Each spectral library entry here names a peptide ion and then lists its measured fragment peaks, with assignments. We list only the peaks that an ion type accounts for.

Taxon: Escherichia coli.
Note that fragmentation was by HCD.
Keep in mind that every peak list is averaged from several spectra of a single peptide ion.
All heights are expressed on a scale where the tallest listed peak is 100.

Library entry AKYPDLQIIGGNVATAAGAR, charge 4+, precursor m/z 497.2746
158.093 9 (y1-NH3), 172.072 7 (internal GN),
175.119 27 (y1), 200.140 16 (b2),
213.087 9 (internal PD), 229.094 23 (internal GGN),
246.156 14 (y2), 286.151 8 (y3-NH3),
300.167 17 (y7-H2O++), 303.178 26 (y3),
326.172 7 (internal PDL), 328.161 11 (internal GGNV),
357.187 8 (y4-NH3), 363.203 11 (b3),
374.215 48 (y4), 408.717 8 (b7++),
445.253 42 (y5), 454.230 13 (internal PDLQ),
546.300 100 (y6), 567.314 7 (internal PDLQI),
575.283 16 (b5), 599.327 44 (y7-H2O),
617.338 53 (y7), 688.367 12 (b6),
698.402 8 (y8-H2O), 716.406 7 (y8),
799.402 9 (b7-NH3), 816.426 30 (b7),
926.478 12 (y11-H2O), 929.510 22 (b8),
944.492 19 (y11), 1270.680 8 (b12)
Match confidence: very strong

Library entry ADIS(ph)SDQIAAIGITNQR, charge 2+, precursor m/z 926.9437
175.119 15 (y1), 303.177 5 (y2),
417.220 8 (y3), 518.268 31 (y4),
571.235 9 (b6-H3PO4), 631.352 8 (y5),
688.373 100 (y6), 699.294 24 (b7-H3PO4),
801.457 43 (y7), 812.377 19 (b8-H3PO4),
872.494 51 (y8), 883.414 11 (b9-H3PO4),
943.531 98 (y9), 954.450 11 (b10-H3PO4),
1056.615 29 (y10), 1167.649 5 (y11-NH3),
1184.675 15 (y11), 1299.702 11 (y12),
1386.731 6 (y13)
Match confidence: strong